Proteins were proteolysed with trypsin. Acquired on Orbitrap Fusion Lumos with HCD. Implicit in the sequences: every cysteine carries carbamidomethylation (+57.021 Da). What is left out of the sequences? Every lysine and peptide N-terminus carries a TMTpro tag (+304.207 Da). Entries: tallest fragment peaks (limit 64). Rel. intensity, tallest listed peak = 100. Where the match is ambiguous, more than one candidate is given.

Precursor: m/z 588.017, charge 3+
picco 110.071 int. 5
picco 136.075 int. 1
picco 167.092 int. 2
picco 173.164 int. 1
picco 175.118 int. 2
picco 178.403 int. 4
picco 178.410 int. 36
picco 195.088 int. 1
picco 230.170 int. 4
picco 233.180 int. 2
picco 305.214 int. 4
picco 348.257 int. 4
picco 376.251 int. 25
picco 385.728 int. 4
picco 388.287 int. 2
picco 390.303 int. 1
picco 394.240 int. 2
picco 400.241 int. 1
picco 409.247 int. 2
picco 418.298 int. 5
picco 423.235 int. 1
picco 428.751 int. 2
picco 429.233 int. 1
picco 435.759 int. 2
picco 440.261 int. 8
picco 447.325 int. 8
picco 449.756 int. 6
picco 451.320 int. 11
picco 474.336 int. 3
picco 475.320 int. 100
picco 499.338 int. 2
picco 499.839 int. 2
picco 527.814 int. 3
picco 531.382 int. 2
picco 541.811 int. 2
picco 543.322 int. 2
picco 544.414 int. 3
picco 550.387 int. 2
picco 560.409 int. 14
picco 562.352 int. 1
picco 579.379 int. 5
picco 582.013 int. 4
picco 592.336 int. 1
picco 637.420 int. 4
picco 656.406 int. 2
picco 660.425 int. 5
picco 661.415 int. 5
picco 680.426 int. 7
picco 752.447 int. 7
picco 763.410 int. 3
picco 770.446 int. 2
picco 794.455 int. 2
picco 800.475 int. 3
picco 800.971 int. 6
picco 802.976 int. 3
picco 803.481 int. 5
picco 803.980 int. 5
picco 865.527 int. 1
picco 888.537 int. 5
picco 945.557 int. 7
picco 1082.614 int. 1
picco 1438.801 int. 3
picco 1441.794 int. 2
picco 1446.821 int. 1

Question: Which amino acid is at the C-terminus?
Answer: Lysine, K.

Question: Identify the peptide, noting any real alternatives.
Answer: LLELN[+0.9840]GHTQK
Confidence: 0.98

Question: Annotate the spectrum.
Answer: y1 451.320, y2 579.379, y3 680.426, y4(2+) 409.247, b1 418.298, b2 531.382, b3 660.425, b5 888.537, b6 945.557, b7 1082.614, b7(2+) 541.811, b8(2+) 592.336, y2-NH3 562.352, y4-H2O(2+) 400.241, y5-H2O(2+) 428.751, a1 390.303, parent-H2O(3+) 582.013, immonium H 110.071, intact tag 305.214

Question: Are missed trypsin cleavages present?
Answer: Count: 0.